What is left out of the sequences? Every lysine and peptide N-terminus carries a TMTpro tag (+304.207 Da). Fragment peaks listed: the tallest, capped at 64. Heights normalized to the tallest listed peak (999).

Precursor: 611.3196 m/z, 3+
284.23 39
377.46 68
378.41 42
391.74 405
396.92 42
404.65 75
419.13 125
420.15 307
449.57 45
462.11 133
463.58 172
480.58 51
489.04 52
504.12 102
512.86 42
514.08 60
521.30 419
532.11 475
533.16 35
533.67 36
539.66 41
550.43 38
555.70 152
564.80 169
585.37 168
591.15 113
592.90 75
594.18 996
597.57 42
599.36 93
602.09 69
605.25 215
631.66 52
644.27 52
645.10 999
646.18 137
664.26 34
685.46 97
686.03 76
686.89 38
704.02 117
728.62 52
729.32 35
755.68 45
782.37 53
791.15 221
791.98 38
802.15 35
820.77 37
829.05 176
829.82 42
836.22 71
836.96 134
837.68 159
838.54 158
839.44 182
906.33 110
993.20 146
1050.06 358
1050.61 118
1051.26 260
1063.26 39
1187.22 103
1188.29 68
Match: NIIHGSDSLESAER
P(correct): 0.99
Modifications: only the fixed ones
Formula: C70[13C]7H127N21[15N]2O28
Precursor error: -1.5 ppm
Intensity explained: 74%
Bonds covered: 12 of 13
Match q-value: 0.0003
Order taken from the database: A12-E13
Annotated peaks:
391.74	b4²⁺
419.13	b1
420.15	b5²⁺
462.11	y4
463.58	b6²⁺
504.12	a2
514.08	b2-H2O
521.30	b7²⁺
532.11	b2
533.16	b2 isotope
555.70	b8-H2O²⁺
564.80	b8²⁺
591.15	y5
594.18	y11²⁺
605.25	precursor-H2O³⁺
645.10	b3
646.18	b3 isotope
685.46	b10²⁺
704.02	y6
729.32	b11²⁺
782.37	b4
791.15	y7
791.98	y7 isotope
829.05	b13²⁺
839.44	b5
906.33	y8
993.20	y9
1050.06	y10
1187.22	y11
1188.29	y11 isotope

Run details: This one is from Bacillus phage SPO1. The protein sample was treated with trypsin for digestion. Instrument: Orbitrap Eclipse (fragmentation by CID). The fragment scans are low resolution (about ±0.5 m/z).